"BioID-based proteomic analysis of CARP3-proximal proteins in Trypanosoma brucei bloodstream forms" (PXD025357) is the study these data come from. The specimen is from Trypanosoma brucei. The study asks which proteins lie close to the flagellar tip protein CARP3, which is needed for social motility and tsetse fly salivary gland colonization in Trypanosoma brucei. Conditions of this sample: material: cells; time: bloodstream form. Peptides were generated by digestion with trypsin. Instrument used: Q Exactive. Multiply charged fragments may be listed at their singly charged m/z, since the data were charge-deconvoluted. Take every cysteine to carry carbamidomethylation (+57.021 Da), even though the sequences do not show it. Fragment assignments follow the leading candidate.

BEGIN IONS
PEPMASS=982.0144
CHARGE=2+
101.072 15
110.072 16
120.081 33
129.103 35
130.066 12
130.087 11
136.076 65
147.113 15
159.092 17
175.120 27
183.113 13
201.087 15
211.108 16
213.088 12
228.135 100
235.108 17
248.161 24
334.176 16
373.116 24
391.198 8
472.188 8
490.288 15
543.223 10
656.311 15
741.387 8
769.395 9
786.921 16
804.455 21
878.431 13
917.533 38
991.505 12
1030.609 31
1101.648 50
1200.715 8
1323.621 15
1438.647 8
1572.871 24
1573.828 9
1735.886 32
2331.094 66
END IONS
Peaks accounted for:
m/z 147.113: y1 +K
m/z 248.161: y2 +T
m/z 490.288: y4 +LE
m/z 804.455: y7 +NTV
m/z 917.533: y8 +L
m/z 1030.609: y9 +L
m/z 1101.648: y10 +A
m/z 1200.715: y11 +V
m/z 786.921: y14++ +PDC
m/z 1735.886: y15 +Y
m/z 228.135: b2 +IN
m/z 391.198: b3 +Y
m/z 129.103: y1-H2O
m/z 130.087: y1-NH3
m/z 211.108: b2-NH3
m/z 213.088: int PD
m/z 373.116: int PDC
m/z 472.188: int PDCV
m/z 543.223: int PDCVA
m/z 656.311: int PDCVAL
m/z 136.076: imm. Y
Possible sequences:
- INYPDCVALLNTVLETK: 0.99
PTMs: only the fixed ones
Elemental formula: C87H143N21O28S
Explained intensity: 62%
Bonds covered: 10 of 16
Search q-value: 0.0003
Taxon: Trypanosoma brucei
Measured neutral mass: 1962.014 Da
Order taken from the database: I1-N2, P4-C6, N11-V13, L14-E15